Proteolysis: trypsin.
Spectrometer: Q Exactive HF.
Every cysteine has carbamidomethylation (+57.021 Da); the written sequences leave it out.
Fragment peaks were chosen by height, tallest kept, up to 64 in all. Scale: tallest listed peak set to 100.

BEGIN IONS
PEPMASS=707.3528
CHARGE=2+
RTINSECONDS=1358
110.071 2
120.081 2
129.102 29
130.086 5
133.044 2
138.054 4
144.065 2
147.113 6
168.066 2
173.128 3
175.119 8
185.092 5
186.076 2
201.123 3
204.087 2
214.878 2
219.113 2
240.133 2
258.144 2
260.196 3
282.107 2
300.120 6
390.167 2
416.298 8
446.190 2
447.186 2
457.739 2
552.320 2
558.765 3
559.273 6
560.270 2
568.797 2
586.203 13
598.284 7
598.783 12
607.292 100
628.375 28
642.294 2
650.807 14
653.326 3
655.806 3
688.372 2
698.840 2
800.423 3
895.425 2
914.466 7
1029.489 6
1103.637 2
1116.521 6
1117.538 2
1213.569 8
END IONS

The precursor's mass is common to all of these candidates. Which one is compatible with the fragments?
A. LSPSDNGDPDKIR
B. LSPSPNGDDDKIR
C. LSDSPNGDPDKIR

It is A, LSPSDNGDPDKIR. Ion types: b and y; matched: 13 for A, 10 for B and 10 for C.

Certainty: high
Fragment annotation:
173.128 a2
175.119 y1
185.092 int(SP)
201.123 b2
282.107 int(PSD-18)
300.120 int(PSD)
416.298 y3
457.739 y8^2
558.765 y10^2
598.284 y11-18^2
598.783 y11-17^2
607.292 y11^2
628.375 y5
642.294 y12-17^2
650.807 y12^2
698.840 precursor-17^2
800.423 y7
914.466 y8
1029.489 y9
1116.521 y10
1213.569 y11